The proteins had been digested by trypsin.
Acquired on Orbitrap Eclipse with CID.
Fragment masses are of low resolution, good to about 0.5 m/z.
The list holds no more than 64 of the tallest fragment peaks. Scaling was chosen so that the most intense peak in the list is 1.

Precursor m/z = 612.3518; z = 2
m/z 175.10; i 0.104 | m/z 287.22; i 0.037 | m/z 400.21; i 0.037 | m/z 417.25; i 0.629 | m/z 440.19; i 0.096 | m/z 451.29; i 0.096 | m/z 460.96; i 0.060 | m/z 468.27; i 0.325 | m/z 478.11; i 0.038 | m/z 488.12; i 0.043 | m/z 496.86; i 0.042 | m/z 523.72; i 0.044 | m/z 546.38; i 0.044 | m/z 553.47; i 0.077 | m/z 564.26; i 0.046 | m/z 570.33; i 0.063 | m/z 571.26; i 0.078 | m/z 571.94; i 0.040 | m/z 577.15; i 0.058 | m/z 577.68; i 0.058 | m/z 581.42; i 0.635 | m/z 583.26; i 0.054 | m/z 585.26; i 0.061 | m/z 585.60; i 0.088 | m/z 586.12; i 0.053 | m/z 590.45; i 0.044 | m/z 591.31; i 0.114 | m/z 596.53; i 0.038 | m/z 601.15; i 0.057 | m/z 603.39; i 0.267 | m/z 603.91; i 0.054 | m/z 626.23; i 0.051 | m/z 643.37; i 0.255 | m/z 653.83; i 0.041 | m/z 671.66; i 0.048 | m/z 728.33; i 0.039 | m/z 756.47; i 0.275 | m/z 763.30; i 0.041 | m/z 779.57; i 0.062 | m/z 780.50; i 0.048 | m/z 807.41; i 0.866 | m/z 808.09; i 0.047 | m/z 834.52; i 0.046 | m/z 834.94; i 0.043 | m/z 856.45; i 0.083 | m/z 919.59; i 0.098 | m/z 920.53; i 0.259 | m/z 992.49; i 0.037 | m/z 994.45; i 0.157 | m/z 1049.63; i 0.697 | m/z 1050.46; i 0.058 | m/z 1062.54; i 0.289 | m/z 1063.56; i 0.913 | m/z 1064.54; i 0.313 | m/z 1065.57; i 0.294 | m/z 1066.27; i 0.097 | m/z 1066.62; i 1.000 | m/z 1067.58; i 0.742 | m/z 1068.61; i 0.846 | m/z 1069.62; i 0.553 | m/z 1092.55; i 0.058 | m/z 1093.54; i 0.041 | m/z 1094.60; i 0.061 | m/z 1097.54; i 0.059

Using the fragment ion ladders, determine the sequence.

The precursor's neutral mass is 1222.689 Da, given m/z 612.3518 and charge 2+.

y series, read from the C-terminus, beginning at water plus a proton (19.018):
y1 175.10: +156.08 = R
y3 417.25: +242.15 = a gap consistent with E + L/I, or N + Q
y4 546.38: +129.13 = E
y5 643.37: +96.99 = P
y6 756.47: +113.10 = L/I
Interval from the last y ion to the full peptide (MH+): 467.23 = Y with the terminal +304.21

b series, N-terminal residue first, counted from a proton (1.007):
b1 468.27: +467.26 = Y with the terminal +304.21
b2 581.42: +113.15 = L/I
b4 807.41: +225.99 = a gap consistent with E + P, or L/I + L/I
b5 920.53: +113.12 = L/I
b6 1049.63: +129.10 = E
From the last b ion to the whole peptide (MH+ - H2O): 156.06 = R

Peptide match [+304.2071]-YLPELER; calc. mass 1222.688 Da. The masses do not tell L from I, so that choice is not read from the ladders.

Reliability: secure, 99%
Assigned peaks:
807.41  b4+
1049.63  b6+
581.42  b2+
417.25  y3+
468.27  b1+
756.47  y6+
603.39  parent-H2O++
920.53  b5+
643.37  y5+
175.10  y1+
440.19  a1+
553.47  a2+
1050.46  b6+ 13C
626.23  y5-NH3+
546.38  y4+
287.22  y2-NH3+
400.21  y3-NH3+